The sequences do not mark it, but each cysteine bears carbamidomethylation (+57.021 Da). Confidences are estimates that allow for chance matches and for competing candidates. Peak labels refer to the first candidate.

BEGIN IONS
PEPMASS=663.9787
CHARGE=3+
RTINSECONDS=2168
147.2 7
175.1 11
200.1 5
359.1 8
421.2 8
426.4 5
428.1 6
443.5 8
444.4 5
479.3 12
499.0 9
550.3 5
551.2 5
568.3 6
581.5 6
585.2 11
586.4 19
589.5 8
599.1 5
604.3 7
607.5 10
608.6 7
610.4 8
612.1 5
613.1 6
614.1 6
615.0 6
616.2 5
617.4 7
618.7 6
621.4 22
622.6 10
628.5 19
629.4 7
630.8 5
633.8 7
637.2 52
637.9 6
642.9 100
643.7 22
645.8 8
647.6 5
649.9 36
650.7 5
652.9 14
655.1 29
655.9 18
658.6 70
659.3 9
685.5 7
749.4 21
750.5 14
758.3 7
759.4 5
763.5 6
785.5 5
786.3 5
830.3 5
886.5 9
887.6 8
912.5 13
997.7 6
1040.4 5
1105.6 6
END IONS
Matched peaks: no ion series assigned
Plausible peptides: no reliable match
Observed mass: 1988.914 Da

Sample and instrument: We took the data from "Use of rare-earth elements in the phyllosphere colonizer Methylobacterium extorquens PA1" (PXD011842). Taxonomy: Methylorubrum extorquens PA1. Protease for the digest: trypsin. Fragmentation: HCD; instrument: Orbitrap Fusion. Fragments were measured at unit resolution, so match them within 0.5 m/z.